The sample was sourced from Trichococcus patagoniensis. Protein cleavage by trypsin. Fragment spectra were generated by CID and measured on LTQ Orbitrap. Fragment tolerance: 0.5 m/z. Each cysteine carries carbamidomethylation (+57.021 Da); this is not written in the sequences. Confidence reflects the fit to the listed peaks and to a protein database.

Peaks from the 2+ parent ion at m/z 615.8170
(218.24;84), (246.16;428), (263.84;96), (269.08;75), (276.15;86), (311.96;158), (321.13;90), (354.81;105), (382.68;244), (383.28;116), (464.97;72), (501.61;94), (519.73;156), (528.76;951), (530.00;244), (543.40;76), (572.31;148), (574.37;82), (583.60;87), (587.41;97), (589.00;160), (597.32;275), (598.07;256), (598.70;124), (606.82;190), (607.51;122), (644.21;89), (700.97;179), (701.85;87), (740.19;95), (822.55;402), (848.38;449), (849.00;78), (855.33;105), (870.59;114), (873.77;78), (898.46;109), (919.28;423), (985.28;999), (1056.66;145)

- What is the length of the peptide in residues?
  Residue count: 11.

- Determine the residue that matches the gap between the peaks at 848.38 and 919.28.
  Gap 70.90: alanine (A), residue mass 71.04.

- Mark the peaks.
  246.16 y2 +AR; 587.41 y5 +LLD; 848.38 y7 +FN; 919.28 y8 +A; 572.31 y10²⁺ +SH; 311.96 b3 +SSH; 383.28 b4 +A; 644.21 b6 +FN; 870.59 b8 +LL; 985.28 b9 +D; 740.19 b7-NH3; 528.76 y9²⁺ or b10²⁺; 1056.66 y9 or b10; 606.82 prec-H2O²⁺

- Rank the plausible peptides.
  SSHAFNLLDAR
Match confidence: 99%

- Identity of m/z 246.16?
  The annotation at m/z 246.16 is y2, which stands for the last 2 residues (AR), charge 1+.

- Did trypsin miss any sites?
  None were missed.

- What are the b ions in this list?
  b3, b4, b6, b8 and b9.